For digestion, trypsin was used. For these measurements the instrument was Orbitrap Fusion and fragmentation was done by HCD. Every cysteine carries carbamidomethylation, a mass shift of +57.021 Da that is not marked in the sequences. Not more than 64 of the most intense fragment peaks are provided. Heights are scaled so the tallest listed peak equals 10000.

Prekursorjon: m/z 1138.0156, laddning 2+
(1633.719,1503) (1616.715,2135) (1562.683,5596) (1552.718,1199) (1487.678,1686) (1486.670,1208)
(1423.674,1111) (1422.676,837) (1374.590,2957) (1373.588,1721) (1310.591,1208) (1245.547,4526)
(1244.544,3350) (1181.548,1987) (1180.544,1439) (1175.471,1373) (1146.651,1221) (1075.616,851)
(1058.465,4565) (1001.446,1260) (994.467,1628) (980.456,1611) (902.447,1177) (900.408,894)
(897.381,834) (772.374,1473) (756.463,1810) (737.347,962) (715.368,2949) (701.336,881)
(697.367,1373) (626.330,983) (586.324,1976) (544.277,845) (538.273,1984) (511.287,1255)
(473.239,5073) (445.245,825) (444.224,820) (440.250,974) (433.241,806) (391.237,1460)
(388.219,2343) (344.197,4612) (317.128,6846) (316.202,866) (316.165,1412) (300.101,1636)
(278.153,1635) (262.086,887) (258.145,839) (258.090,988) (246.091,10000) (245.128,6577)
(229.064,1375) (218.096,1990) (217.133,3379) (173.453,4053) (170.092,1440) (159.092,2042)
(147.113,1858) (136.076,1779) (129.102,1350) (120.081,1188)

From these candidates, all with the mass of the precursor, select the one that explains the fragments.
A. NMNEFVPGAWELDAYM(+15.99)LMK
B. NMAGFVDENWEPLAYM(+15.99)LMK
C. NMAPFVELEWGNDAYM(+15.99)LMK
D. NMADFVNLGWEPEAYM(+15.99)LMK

It is C, NMAPFVELEWGNDAYM(+15.99)LMK.

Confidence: 0.99
Identified fragments: 147.113 (y1+ +K), 278.153 (y2+ +M), 391.237 (y3+ +L), 538.273 (y4+ +M(+15.99)), 701.336 (y5+ +Y), 772.374 (y6+ +A), 1001.446 (y8+ +ND), 1058.465 (y9+ +G), 1244.544 (y10+ +W), 1373.588 (y11+ +E), 1486.670 (y12+ +L), 246.091 (b2+ +NM), 317.128 (b3+ +A), 902.447 (b8+), 129.102 (y1-H2O+), 994.467 (y9-CH4SO+), 1180.544 (y10-CH4SO+), 1422.676 (y12-CH4SO+), 229.064 (b2-NH3+), 300.101 (b3-NH3+), 218.096 (a2+), 316.165 (internal APF), 344.197 (internal PFV), 473.239 (internal PFVE), 586.324 (internal PFVEL), 715.368 (internal PFVELE), 120.081 (imm(F)), 136.076 (imm(Y)), 159.092 (imm(W)), 1181.548 (y10-CH4SO+ 13C), 1245.547 (y10+ 13C), 1423.674 (y12-CH4SO+ 13C), 1487.678 (y12+ 13C)